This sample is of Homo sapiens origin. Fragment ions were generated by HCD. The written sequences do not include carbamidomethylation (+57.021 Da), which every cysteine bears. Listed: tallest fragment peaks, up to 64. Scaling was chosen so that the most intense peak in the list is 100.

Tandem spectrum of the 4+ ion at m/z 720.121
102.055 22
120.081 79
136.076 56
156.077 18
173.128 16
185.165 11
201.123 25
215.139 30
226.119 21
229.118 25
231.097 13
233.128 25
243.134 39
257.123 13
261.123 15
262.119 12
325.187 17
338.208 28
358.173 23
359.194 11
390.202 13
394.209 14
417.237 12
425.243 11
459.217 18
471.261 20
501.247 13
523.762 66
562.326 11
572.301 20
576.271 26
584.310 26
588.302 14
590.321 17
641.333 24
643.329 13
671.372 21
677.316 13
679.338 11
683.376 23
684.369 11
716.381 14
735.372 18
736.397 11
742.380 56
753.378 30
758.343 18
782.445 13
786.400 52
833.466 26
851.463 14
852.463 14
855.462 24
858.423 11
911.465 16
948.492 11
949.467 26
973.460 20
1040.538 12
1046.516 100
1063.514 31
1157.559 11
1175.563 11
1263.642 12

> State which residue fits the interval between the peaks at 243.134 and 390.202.
Peak-to-peak difference 147.068; matches phenylalanine (F), residue mass 147.068.

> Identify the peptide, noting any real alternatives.
LEFSIYPAPQVSTAVVEPYN(+0.98)SILTTH
Estimated confidence: high, 99%

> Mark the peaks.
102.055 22 imm E
120.081 79 imm F
136.076 56 imm Y
156.077 18 y1
173.128 16 internal SI-CO
185.165 11 ?
201.123 25 internal SI
215.139 30 a2
226.119 21 internal PQ
229.118 25 internal VE
231.097 13 ?
233.128 25 internal YP-CO
243.134 39 b2
257.123 13 y2
261.123 15 internal YP
262.119 12 ?
325.187 17 internal PQV
338.208 28 ?
358.173 23 y3
359.194 11 internal VSTA
390.202 13 b3
394.209 14 internal PAPQ
417.237 12 ?
425.243 11 ?
459.217 18 b4-H2O
471.261 20 y4
501.247 13 ?
523.762 66 y9++
562.326 11 a5
572.301 20 b5-H2O
576.271 26 ?
584.310 26 ?
588.302 14 ?
590.321 17 b5
641.333 24 ?
643.329 13 ?
671.372 21 y6
677.316 13 ?
679.338 11 ?
683.376 23 ?
684.369 11 ?
716.381 14 ?
735.372 18 b6-H2O
736.397 11 ?
742.380 56 ?
753.378 30 b6
758.343 18 ?
782.445 13 ?
786.400 52 y7
833.466 26 ?
851.463 14 ?
852.463 14 ?
855.462 24 ?
858.423 11 ?
911.465 16 ?
948.492 11 ?
949.467 26 y8
973.460 20 ?
1040.538 12 ?
1046.516 100 y9
1063.514 31 ?
1157.559 11 y10-H2O
1175.563 11 y10
1263.642 12 ?

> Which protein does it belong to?
Tubulin alpha-1A chain (TUBA1A, Q71U36), residues 167 to 192 (other genes whose proteins hold it: 3).